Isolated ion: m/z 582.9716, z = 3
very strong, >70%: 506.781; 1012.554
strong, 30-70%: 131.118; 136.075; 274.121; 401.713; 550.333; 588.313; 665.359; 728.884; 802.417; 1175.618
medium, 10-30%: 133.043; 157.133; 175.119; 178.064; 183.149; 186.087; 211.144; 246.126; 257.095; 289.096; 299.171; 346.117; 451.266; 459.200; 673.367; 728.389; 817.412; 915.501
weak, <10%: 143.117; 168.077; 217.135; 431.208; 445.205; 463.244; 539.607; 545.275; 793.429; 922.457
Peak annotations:
  175.119 y1
  451.266 y3
  550.333 y4
  665.359 y5
  802.417 y6
  401.713 y6++
  915.501 y7
  1012.554 y8
  506.781 y8++
  1175.618 y9
  588.313 y9++
  673.367 y11++
  817.412 y13++
  545.275 y13+++
  274.121 b2
  459.200 b4
  728.389 y12-H2O++
  728.884 y12-NH3++
  246.126 a2
  431.208 a4
  183.149 int(PL-CO)
  186.087 int(QG)
  211.144 int(PL)
  289.096 int(C(cam)Q)
  299.171 int(QGI)
  346.117 int(C(cam)QG)
  133.043 C(cam) immonium
  136.075 Y immonium
Top hit: IC(cam)QGIYPLHDVYIR
Confidence: 99%
Error: +0.4 ppm; Share of listed intensity explained: 83%; Backbone bonds with an ion: 12 of 13; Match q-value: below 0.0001; Source protein: Small ribosomal subunit protein eS1 (NEZAVI_LOCUS6918, A0A9P0H7P5); Location: 203-216; Species: Nezara viridula; Measured neutral mass: 1745.893 Da; Order not shown by the fragments: Y12-I13

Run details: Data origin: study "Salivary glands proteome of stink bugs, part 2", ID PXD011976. In terms of species, the sample is from Nezara viridula. Salivary gland proteomes of two phytophagous stink bugs, the invasive brown marmorated stink bug and the native southern green stink bug, were characterised by LC-MS/MS to compare salivary protein functions relevant to plant-insect interactions. This part of the dataset holds the southern green stink bug sample. Digested with trypsin. Spectra were acquired on Q Exactive Plus.